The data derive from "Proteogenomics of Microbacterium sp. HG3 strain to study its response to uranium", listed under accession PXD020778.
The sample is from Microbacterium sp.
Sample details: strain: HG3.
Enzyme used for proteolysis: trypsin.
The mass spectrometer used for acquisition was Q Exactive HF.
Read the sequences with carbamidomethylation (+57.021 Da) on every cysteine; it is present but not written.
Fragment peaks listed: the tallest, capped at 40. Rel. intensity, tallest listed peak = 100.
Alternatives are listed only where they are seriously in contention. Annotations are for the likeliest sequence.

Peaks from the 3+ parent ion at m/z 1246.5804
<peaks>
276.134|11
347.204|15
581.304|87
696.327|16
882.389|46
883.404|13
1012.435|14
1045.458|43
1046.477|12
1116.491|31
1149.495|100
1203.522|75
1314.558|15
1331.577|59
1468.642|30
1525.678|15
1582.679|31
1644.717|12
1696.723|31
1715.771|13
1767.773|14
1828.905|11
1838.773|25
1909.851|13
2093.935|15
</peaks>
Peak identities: 276.134: b3, 347.204: y3, 581.304: y5, 696.327: y6, 882.389: y8, 1012.435: b10, 1045.458: y9, 1116.491: y10, 1149.495: b11, 1203.522: y11, 1314.558: y12-NH3, 1331.577: y12, 1468.642: y13, 1525.678: y14, 1582.679: y15, 1696.723: y16, 1715.771: b17, 1767.773: y17, 1828.905: b18, 1838.773: y18, 1909.851: y19, 2093.935: y21
First choice: GFASDNYSGIHPDVLAAIAAANGGHQSAYGEDAYTAR
Assignment confidence: 99%
Molecular formula: C162H237N47O56
Precursor mass error: +1.4 ppm
Bond coverage: 20 of 36
Order taken from the database: G1-A3, S4-I10, P12-A16, G30-E31, A33-Y34, T35-R37